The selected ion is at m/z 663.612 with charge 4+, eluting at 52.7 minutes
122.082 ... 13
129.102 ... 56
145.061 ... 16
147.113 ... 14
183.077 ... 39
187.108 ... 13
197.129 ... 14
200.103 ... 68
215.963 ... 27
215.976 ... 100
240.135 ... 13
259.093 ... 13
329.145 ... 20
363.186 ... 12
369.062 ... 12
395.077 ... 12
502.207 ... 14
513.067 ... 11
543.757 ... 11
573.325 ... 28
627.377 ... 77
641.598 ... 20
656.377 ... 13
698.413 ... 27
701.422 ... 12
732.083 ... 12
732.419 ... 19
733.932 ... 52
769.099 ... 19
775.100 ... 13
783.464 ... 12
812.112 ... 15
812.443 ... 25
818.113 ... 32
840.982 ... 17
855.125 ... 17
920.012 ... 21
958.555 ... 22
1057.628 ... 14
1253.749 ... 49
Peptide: AQEEVQKSADVAAAPVVKEKPITDK (almost certain)
Elemental formula: C115H195N31O40
Calculated mass: 2650.4178 Da
Intensity explained: 71%
Cleavages seen: 16 of 24
Labelled peaks: 129.102 (y1-H2O); 147.113 (y1); 183.077 (b2-NH3); 197.129 (int. PV); 200.103 (b2); 240.135 (int. AAP); 259.093 (int. EE); 329.145 (b3); 363.186 (y3); 543.757 (b10++); 573.325 (y5); 627.377 (y11++); 656.377 (y19+++); 698.413 (y13++); 701.422 (y6); 732.083 (y21+++); 732.419 (y21+++ isotope); 733.932 (y14++); 775.100 (y22+++); 783.464 (y15++); 812.443 (y7-H2O); 818.113 (y23+++); 840.982 (y16++); 920.012 (y18++); 958.555 (y8); 1057.628 (y9); 1253.749 (y11)

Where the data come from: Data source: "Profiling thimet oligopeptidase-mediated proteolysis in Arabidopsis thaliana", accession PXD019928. Organism of origin: Arabidopsis thaliana. Sample conditions: strain: Col-0; material: leaf (rosette); genotype: wild type; time: 6 weeks; extract: TCA/acetone extract, SCX peptide enrichment. Proteins were proteolysed with trypsin. Source instrument: Q Exactive HF-X.